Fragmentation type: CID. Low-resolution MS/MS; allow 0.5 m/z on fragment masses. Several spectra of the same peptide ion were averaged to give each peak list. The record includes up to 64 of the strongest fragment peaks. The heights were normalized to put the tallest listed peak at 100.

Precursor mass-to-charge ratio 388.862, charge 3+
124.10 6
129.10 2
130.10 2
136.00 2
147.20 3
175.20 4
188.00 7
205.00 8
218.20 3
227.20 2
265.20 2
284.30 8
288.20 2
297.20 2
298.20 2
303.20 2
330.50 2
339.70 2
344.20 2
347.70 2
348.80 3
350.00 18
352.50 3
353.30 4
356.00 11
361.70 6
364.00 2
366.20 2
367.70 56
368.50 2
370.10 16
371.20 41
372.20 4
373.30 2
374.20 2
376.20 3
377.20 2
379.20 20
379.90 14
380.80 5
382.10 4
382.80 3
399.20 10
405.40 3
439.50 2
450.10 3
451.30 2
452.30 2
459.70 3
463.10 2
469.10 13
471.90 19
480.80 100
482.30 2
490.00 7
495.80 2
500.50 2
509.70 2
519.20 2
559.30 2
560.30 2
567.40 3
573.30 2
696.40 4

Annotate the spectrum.
ion	m/z
Imm-Y	136.00
y1	147.20
b2	205.00
y5(2+)	284.30
y6(2+)	348.80
b3-H2O	350.00
y9(3+)	370.10
y7(2+)	399.20
b4	469.10
y8-H2O(2+)	471.90
y8(2+)	480.80
y5	567.40
y6	696.40

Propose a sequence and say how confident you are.
* GM[Oxidation]YTEGHLLK, 99%

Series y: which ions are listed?
y1, y5, y6, y7, y8 and y9.

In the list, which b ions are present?
b2 and b4.

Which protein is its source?
Long-chain-fatty-acid--CoA ligase 1 (lcf1, O60135), residues 171 to 180.